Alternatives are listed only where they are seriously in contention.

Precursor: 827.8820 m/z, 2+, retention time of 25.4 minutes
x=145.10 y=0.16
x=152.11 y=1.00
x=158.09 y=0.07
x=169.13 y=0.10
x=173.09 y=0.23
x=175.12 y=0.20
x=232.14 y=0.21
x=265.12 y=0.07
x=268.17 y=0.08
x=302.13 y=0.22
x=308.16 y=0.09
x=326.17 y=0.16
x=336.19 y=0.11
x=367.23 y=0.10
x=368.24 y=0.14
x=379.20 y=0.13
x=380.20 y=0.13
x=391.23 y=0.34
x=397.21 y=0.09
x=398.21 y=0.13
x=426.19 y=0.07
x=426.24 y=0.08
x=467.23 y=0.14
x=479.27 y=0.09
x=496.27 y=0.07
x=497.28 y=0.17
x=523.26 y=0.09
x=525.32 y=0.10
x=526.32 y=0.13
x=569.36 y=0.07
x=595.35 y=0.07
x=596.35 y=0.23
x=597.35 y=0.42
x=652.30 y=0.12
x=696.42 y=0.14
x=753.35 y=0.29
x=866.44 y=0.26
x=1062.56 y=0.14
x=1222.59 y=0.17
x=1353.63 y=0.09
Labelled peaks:
m/z 175.12: y1
m/z 523.26: y4
m/z 652.30: y5
m/z 753.35: y6
m/z 866.44: y7
m/z 1062.56: y8
m/z 1222.59: y9
m/z 1353.63: y10
m/z 173.09: b2
m/z 302.13: b3
m/z 158.09: y1-NH3
m/z 145.10: a2
First choice: TAEMC(cam)K(cr)LTENSFR
Confidence: almost certain, 99%
Alternatives: none
Modified residues: carbamidomethylation on C5 and crotonylation on K6
Formula: C69H111N19O24S2
Calculated monoisotopic mass: 1653.7491 Da
Bond coverage: 9 of 12
Source protein: UDP-N-acetyl-D-mannosamine dehydrogenase (wecC, P67066)
Protein positions: 207-219
Species: Escherichia coli
Neutral mass: 1653.749 Da
Order not shown by the fragments: T1-A2, N10-F12

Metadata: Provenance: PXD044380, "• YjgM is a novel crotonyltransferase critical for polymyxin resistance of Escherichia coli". Sample: Escherichia coli. Experimental condition: material: whole-cell protein; genotype: wild type; extract: crotonyl-lysine peptide enrichment. For digestion, trypsin was used. The fragmentation method was HCD, and the measurements were made on Q Exactive.